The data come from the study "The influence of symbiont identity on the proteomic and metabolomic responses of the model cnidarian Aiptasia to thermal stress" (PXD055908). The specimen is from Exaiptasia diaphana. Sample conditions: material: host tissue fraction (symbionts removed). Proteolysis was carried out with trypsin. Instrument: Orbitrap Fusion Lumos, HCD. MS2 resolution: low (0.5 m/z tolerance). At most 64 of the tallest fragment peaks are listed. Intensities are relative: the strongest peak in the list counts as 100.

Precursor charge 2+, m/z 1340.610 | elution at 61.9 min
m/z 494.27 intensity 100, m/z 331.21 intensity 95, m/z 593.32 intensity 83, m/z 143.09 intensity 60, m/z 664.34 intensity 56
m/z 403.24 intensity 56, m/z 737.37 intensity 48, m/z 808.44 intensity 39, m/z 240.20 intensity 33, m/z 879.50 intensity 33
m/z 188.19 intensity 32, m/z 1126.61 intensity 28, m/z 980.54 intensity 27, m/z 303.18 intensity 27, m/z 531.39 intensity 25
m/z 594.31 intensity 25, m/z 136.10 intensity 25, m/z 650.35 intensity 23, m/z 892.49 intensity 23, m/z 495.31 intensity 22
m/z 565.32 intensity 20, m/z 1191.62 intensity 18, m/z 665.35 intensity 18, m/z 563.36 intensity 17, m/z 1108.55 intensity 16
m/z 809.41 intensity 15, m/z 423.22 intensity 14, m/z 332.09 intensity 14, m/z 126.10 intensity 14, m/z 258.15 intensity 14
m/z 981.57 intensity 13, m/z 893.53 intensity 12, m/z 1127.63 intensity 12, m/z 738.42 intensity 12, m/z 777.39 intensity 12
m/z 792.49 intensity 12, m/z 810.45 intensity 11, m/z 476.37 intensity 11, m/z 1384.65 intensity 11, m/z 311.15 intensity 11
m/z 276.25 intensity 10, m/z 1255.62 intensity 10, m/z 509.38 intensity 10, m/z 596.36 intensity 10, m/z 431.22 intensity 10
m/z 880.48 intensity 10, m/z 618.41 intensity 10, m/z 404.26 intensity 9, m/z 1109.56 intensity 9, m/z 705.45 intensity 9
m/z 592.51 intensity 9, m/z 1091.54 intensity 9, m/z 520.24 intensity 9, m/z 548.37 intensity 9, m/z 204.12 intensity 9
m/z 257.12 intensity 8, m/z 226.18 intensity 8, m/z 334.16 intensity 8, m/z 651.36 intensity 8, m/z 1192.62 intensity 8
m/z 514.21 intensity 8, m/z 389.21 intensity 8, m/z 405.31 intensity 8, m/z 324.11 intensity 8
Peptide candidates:
#1 (cam)-LC(cam)YVALDFEQEM(ox)QTAASSSSLEK [probable]
Modifications: carbamidomethylation on the N-terminus, carbamidomethylation on C2 and oxidation on M12; Chemical formula: C113H178N28O43S2; Theoretical neutral mass: 2679.2044 Da; Matched intensity: 68%; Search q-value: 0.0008
Identified fragments: immonium Y (136.10); a1 (143.09); y2-H2O (258.15); y2 (276.25); a2 (303.18); b2 (331.21); y3 (389.21); y4 (476.37); b3 (494.27); b3 M+1 (495.31); y5 (563.36); a4 (565.32); b4 (593.32); b4 M+1 (594.31); y6 (650.35); y6 M+1 (651.36); b5 (664.34); b5 M+1 (665.35); y7 (737.37); y7 M+1 (738.42); b6 (777.39); y8 (808.44); y8 M+1 (809.41); y9 (879.50); y9 M+1 (880.48); b7 (892.49); b7 M+1 (893.53); y10 (980.54); y10 M+1 (981.57); y11-NH3 (1091.54); y11 (1108.55); y11 M+1 (1109.56); y12 (1255.62); y13 (1384.65)